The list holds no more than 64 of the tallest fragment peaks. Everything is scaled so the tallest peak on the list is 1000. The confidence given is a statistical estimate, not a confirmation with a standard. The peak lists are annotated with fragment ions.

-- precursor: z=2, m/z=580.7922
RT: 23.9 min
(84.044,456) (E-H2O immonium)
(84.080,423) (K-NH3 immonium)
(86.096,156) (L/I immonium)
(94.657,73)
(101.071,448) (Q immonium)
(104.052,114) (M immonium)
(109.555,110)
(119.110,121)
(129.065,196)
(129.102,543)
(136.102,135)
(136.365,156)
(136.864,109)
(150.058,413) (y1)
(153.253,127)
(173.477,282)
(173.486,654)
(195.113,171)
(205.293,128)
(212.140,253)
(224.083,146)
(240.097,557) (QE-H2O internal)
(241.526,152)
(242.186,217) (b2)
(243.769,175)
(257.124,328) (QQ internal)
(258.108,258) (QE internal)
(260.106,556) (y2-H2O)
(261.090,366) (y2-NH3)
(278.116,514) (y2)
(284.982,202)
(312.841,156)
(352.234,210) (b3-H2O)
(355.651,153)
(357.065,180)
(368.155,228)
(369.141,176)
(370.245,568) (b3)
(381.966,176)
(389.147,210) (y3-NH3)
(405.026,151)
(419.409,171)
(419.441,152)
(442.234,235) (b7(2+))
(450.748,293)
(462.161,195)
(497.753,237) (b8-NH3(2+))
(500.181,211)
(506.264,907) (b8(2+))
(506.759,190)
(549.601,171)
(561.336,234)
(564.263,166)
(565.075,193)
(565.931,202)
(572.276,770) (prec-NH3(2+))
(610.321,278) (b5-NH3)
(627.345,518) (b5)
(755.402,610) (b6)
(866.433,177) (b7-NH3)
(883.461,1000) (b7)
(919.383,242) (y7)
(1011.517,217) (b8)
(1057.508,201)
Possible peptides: {"KLQEQQQQM": "99%"}
Elemental formula: C47H81N15O17S | Calculated monoisotopic mass: 1159.5656 Da | Explained intensity: 60% | Bonds covered: 6 of 8 | Species: Homo sapiens | Measured neutral mass: 1159.570 Da | Order not shown by the fragments: K1-L2, E4-Q5

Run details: The sample was sourced from Homo sapiens. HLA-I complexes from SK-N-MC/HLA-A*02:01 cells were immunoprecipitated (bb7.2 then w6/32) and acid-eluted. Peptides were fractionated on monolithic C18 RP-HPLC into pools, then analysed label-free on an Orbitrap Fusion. Experimental condition: run type: fraction series; strain: SK-N-MC expressing HLA-A*02:01; material: cells; health: Ewing sarcoma; treatment: interferon gamma; dose: 100 IU/mL; time: 24 h; extract: HLA class I peptides (bb7.2 immunoprecipitation); fraction: 8. Protease: none. Instrument = Orbitrap Fusion; fragmentation = HCD.